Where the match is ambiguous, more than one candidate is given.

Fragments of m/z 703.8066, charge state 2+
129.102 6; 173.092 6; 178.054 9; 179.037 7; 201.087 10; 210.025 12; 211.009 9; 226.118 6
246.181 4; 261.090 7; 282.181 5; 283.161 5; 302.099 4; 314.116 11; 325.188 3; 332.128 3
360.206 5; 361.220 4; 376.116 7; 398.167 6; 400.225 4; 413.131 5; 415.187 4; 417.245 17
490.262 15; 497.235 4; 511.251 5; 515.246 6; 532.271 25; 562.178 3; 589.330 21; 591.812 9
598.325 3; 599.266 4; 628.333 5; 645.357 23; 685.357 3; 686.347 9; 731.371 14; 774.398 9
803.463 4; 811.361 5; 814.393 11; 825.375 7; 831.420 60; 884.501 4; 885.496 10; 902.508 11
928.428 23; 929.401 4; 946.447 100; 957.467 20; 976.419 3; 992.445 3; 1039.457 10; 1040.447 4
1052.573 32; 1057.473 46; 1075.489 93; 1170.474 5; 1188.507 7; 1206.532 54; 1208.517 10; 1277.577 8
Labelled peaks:
m/z 946.447: y9
m/z 1075.489: y10
m/z 831.420: y8
m/z 1206.532: y11
m/z 1057.473: y10-H2O
m/z 532.271: y5
m/z 645.357: y6
m/z 928.428: y9-H2O
m/z 417.245: y4
m/z 314.116: b3-H2O
m/z 814.393: y8-NH3
m/z 201.087: b2
m/z 774.398: y7
m/z 1277.577: y12
m/z 261.090: internal ME
m/z 376.116: internal MED
m/z 515.246: y5-NH3
m/z 173.092: a2
m/z 628.333: y6-NH3
m/z 246.181: y2
m/z 302.099: internal EDG
m/z 332.128: b3
Interpretation: EAMEDGEIDGNKV (0.99)
Modified residues: none
Formula: C56H91N15O25S
Precursor error: -3.2 ppm
Explained intensity: 63%
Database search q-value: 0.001
Organism: Homo sapiens
Neutral mass: 1405.599 Da
Specificity: one end was not made by the enzyme

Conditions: The sample under study is from Homo sapiens. Experimental condition: material: synovial tissue biopsy; clinical group: rheumatoid arthritis, lymphoid pathotype; treatment: none (treatment-naive); extract: total proteome. Proteins were cut into peptides with trypsin. Instrument = Q Exactive.